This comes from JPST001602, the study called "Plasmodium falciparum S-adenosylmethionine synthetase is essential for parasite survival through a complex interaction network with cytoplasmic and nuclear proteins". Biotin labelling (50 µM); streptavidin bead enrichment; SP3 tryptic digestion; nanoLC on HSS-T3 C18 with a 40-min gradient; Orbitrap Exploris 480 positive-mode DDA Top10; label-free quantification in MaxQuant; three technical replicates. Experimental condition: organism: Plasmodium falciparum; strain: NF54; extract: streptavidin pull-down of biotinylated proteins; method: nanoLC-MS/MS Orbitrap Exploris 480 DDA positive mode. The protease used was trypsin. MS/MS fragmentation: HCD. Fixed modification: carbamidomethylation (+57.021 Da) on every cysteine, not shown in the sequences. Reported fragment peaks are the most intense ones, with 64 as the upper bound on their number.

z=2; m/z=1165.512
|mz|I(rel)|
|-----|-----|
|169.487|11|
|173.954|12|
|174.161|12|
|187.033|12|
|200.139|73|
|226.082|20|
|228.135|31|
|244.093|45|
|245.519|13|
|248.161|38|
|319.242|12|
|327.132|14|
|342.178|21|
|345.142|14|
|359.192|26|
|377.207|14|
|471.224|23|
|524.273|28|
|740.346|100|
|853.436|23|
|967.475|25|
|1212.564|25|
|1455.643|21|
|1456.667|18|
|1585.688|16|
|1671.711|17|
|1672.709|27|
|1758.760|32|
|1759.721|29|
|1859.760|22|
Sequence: NINETSSENENMNISEFETK
Probability correct: 0.99
Not ruled out: n/a
Explained intensity: 80%; Measured neutral mass: 2329.009 Da
Fragment ions:
740.346 → y6
200.139 → a2
244.093 → int. NE
248.161 → y2
1758.760 → y15
228.135 → b2
524.273 → y4
1672.709 → y14 13C
359.192 → y3-H2O
967.475 → y8
1212.564 → y10
853.436 → y7
471.224 → b4
342.178 → b3
1455.643 → y12
226.082 → int. NE-H2O
1671.711 → y14
327.132 → int. NET-H2O
377.207 → y3
345.142 → int. NET